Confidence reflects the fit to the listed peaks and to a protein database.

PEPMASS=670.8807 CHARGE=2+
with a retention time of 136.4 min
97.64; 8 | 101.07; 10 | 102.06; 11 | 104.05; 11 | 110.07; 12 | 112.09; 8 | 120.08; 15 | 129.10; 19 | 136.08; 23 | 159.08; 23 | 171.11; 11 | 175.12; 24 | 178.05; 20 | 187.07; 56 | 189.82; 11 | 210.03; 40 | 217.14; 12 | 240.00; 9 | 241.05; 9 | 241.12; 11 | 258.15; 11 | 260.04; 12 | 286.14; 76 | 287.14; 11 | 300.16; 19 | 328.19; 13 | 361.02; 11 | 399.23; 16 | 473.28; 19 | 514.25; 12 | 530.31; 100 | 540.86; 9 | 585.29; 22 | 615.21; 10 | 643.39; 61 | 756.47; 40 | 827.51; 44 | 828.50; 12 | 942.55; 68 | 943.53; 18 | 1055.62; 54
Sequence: DAVLDALLGGQIR, near certain, 99%
PTMs: none
Chemical formula: C58H101N17O19
Precursor error: +0.7 ppm
Matched intensity: 70%
Cleavages seen: 9 of 12
Neutral mass: 1339.747 Da
Residues the ladder does not order: D1-A2, G10-I12
Fragment annotation: 101.07 immonium Q, 112.09 immonium R-NH3, 159.08 a2, 171.11 int. AV, 175.12 y1, 187.07 b2, 258.15 a3, 286.14 b3, 300.16 int. LDA, 328.19 int. VLD, 399.23 b4, 473.28 y4, 514.25 b5, 530.31 y5, 585.29 b6, 643.39 y6, 756.47 y7, 827.51 y8, 942.55 y9, 1055.62 y10

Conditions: The study covers Leishmania tarentolae and Trypanosoma cruzi cruzi. Proteins precipitated in cold ammonium acetate/methanol, digested with trypsin, analysed by nanoLC-MS/MS on a Q Exactive Plus with EASY-nanoLC 1000, label-free. The peptides result from digestion with trypsin.